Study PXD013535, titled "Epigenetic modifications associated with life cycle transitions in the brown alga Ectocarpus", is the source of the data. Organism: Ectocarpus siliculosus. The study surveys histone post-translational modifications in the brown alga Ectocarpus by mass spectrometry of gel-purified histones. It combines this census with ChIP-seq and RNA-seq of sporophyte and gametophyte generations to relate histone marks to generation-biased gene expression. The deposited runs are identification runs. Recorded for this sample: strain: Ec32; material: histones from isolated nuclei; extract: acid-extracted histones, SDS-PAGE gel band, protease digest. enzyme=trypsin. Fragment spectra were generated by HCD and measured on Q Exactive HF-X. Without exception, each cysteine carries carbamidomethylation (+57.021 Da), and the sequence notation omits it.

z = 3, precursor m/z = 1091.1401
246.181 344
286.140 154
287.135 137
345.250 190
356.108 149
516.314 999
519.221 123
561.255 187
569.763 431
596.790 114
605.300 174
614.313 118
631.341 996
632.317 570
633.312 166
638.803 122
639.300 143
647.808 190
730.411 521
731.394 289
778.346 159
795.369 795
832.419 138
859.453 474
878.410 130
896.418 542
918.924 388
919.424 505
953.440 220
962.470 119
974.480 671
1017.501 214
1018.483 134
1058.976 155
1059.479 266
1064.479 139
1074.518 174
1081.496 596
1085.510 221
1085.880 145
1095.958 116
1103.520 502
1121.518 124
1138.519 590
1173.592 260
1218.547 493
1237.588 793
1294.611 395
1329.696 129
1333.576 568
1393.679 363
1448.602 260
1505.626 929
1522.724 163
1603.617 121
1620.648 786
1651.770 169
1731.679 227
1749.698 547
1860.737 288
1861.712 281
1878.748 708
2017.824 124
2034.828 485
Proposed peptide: KM[Oxidation]ENLYTGQGVGVEEDGDDDEDEVDGNVVK
Certainty: 0.99
Mods: oxidation on M2; Monoisotopic mass: 3270.3994 Da; Precursor mass error: -0.3 ppm; Share of listed intensity explained: 84%; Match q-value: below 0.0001; Source protein: Large ribosomal subunit protein uL18 C-terminal eukaryotes domain-containing protein (Esi_0062_0008, D8LR22); Residues: 123-152; Organism: Ectocarpus siliculosus; Stretches of unproven order: K1-N4, L5-Y6, G26-N27, V29-K30
Annotated peaks: 516.314 y5, 631.341 y6, 1505.626 y14, 795.369 b6, 1237.588 b11, 1620.648 y15, 1878.748 y17, 974.480 y9, 1081.496 b9, 1138.519 b10, 1333.576 y12, 1749.698 y16, 896.418 b7, 730.411 y7, 1103.520 y10, 1218.547 y11, 2034.828 y19, 859.453 y8, 569.763 b10++, 1294.611 b12, 1393.679 b13, 246.181 y2, 1860.737 y17-H2O, 1861.712 y17-NH3, 1173.592 b11-CH4SO, 1448.602 y13, 1731.679 y16-H2O, 1085.510 y10-H2O, 953.440 b8, 1017.501 b9-CH4SO, 647.808 b12++, 345.250 y3, 561.255 b10-NH3++, 1074.518 b10-CH4SO, 1651.770 b15, 1522.724 b14, 778.346 b6-NH3, 286.140 int(GVE), 639.300 b12-NH3++, 1064.479 b9-NH3, 832.419 b7-CH4SO, 287.135 int(TGQ), 878.410 b7-H2O, 519.221 b4, 638.803 b12-H2O++, 1603.617 y15-NH3, 614.313 y6-NH3, 1095.958 y21++